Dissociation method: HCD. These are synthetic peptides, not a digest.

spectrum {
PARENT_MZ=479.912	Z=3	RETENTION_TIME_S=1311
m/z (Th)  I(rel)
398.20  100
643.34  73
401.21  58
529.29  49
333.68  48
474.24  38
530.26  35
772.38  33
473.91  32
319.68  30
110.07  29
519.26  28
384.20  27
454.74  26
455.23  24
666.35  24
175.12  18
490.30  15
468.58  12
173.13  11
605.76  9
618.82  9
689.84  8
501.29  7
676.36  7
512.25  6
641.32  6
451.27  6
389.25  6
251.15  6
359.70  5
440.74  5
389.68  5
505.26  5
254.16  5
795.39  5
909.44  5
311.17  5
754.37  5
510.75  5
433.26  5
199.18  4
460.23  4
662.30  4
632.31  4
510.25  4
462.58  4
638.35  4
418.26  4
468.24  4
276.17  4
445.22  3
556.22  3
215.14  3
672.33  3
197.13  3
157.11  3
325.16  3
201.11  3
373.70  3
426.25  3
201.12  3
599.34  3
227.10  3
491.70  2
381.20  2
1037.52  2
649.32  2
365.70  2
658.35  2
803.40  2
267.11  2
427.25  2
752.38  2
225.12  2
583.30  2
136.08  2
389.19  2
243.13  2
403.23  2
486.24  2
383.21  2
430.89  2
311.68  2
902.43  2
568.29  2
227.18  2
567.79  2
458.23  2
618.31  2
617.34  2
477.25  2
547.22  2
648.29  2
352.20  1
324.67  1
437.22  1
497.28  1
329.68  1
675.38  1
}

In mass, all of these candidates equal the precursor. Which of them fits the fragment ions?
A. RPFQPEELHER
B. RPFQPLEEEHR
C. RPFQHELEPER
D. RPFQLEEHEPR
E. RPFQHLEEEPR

C, i.e. RPFQHELEPER.

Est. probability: 0.99
Annotated peaks: 398.20 -> b6(2+), 643.34 -> y5, 401.21 -> y3, 529.29 -> b4, 333.68 -> b5(2+), 474.24 -> p-NH3(3+), 530.26 -> y4, 772.38 -> y6, 473.91 -> p-H2O(3+), 110.07 -> imm. H, 519.26 -> b8(2+), 384.20 -> b3-NH3, 454.74 -> b7(2+), 455.23 -> y7(2+), 666.35 -> b5, 175.12 -> y1, 501.29 -> a4, 512.25 -> y4-H2O, 641.32 -> y10(2+), 389.68 -> b6-NH3(2+), 254.16 -> b2, 795.39 -> b6, 909.44 -> y7, 754.37 -> y6-H2O, 510.75 -> b8-NH3(2+), 632.31 -> b10(2+), 510.25 -> b8-H2O(2+), 638.35 -> a5, 215.14 -> internal EL-CO, 157.11 -> y1-H2O, 325.16 -> b5-NH3(2+), 201.11 -> y3(2+), 227.10 -> internal EP, 1037.52 -> b8, 649.32 -> b5-NH3, 267.11 -> internal HE, 225.12 -> internal EL-H2O, 389.19 -> b6-H2O(2+), 243.13 -> internal EL, 568.29 -> b9(2+) M+1, 567.79 -> b9(2+), 324.67 -> b5-H2O(2+)